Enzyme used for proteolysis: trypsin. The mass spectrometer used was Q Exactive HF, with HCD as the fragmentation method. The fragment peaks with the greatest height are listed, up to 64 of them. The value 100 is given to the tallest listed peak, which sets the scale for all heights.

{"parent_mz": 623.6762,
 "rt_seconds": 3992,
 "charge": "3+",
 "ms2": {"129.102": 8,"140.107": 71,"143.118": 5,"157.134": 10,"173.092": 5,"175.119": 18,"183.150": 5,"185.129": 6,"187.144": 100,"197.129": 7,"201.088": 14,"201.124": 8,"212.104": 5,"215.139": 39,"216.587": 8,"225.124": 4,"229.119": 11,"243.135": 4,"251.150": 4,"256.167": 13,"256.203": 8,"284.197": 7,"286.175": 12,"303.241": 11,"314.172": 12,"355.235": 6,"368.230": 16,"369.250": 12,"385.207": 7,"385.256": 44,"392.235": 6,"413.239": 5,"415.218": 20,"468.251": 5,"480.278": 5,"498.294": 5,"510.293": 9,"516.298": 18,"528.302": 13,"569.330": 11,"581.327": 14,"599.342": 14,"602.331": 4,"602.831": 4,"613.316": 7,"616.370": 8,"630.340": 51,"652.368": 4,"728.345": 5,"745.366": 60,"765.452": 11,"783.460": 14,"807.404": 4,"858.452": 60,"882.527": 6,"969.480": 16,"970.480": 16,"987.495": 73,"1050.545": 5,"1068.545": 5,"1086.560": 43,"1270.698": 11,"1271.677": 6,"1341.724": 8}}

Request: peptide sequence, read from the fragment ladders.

The precursor, m/z 623.6762 with charge state 3+, has neutral mass 1868.007 Da.

Stepping through the y ions from the C-terminus, beginning from water plus a proton (19.018):
y1 175.119: +156.101 = R
y3 385.256: +210.137 = a gap (could be L/I + P, in either order)
y4 516.298: +131.042 = M
y5 630.340: +114.042 = N
y6 745.366: +115.026 = D
y7 858.452: +113.086 = L/I
y8 987.495: +129.043 = E
y9 1086.560: +99.065 = V
y 1270.698: +184.138 = a gap (could be A + L/I, in either order)
y 1341.724: +71.026 = A
Interval from the last y ion to the full peptide (MH+): 527.29 = a gap, left open

b ions: N-terminus first, starting mass one proton (1.007):
b2 215.139: +214.132 = a gap (could be L/I + T, in either order)
b3 286.175: +71.036 = A
b4 415.218: +129.043 = E
b5 528.302: +113.084 = L/I
b6 599.342: +71.040 = A
b 783.460: +184.118 = a gap (could be A + L/I, in either order)
b 882.527: +99.067 = V

These steps get as far as [214.132 Da]AELA[184.118 Da]VELDNM[210.137 Da]R, leaving the gaps open. L stands for leucine or isoleucine, which have the same mass.

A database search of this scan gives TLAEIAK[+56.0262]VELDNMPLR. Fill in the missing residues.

TL weighs 214.132, for the gap of 214.132.
K[+56.0262] weighs 184.121, for the gap of 184.118.
PL weighs 210.137, for the gap of 210.137.
Total: 1868.008 Da calculated, 1868.007 Da from the precursor.

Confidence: 90%
Labelled peaks:
157.13 → internal-LA-CO
173.09 → internal-AE-CO
175.12 → y1
185.13 → internal-LA
187.14 → a2
197.13 → b2-H2O
201.09 → internal-AE
201.12 → internal-VE-CO
215.14 → b2
225.12 → internal-EI-H2O
229.12 → internal-VE
243.14 → internal-EI
256.17 → internal-AK[+56.0262]
256.20 → internal-K[+56.0262]V-CO
284.20 → internal-K[+56.0262]V
286.18 → b3
314.17 → internal-LAE
355.24 → internal-AK[+56.0262]V
368.23 → y3-NH3
369.25 → internal-IAK[+56.0262]
385.21 → internal-AEIA
385.26 → y3
392.24 → b7^2
413.24 → internal-K[+56.0262]VE
415.22 → b4
498.29 → internal-EIAK[+56.0262]
510.29 → b5-H2O
516.30 → y4
528.30 → b5
581.33 → b6-H2O
599.34 → b6
613.32 → y5-NH3
630.34 → y5
728.35 → y6-NH3
745.37 → y6
765.45 → b7-H2O
783.46 → b7
858.45 → y7
882.53 → b8
969.48 → y8-H2O
970.48 → y8-H2O 13C
987.50 → y8
1068.55 → y9-H2O
1086.56 → y9
1270.70 → y10
1341.72 → y11